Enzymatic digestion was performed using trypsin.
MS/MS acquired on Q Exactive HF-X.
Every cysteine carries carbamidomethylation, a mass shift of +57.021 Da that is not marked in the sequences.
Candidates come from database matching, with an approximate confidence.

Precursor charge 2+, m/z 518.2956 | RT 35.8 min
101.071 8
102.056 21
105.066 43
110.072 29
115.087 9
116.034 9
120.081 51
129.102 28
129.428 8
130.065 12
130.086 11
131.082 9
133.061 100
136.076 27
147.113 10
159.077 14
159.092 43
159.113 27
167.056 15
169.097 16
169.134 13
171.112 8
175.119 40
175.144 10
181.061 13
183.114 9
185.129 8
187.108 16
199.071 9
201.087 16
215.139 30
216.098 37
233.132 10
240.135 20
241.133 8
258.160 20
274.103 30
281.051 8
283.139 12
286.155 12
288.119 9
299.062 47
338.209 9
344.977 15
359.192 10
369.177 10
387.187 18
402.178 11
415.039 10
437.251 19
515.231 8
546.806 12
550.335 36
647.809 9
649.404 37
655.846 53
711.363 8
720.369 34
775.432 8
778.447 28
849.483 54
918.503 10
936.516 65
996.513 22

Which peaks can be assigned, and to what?
y_1 +R (175.119); y_3 +YV (437.251); y_4 +L (550.335); y_5 +V (649.404); y_6 +E (778.447); y_7 +A (849.483); y_8 +S (936.516); b_2 +VS (187.108); b_4 +AE (387.187); y_8-H2O (918.503); b_2-H2O (169.097); b_3-H2O (240.135); b_4-H2O (369.177); a_2 (159.113); a_4 (359.192); int. SAE (288.119); imm(E) (102.056); imm(Y) (136.076)

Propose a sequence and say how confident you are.
VSAEVLYVR (0.99)

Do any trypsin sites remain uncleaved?
No missed cleavages.

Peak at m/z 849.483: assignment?
The peak at m/z 849.483 is the ion y_7, which here means the last 7 residues (AEVLYVR), charge 1+.

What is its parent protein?
Uncharacterized HTH-type transcriptional regulator Rv0474 (Rv0474, P9WMH9, Mycobacterium tuberculosis), residues 75 to 83.

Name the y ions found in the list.
y1, y3, y4, y5, y6, y7 and y8.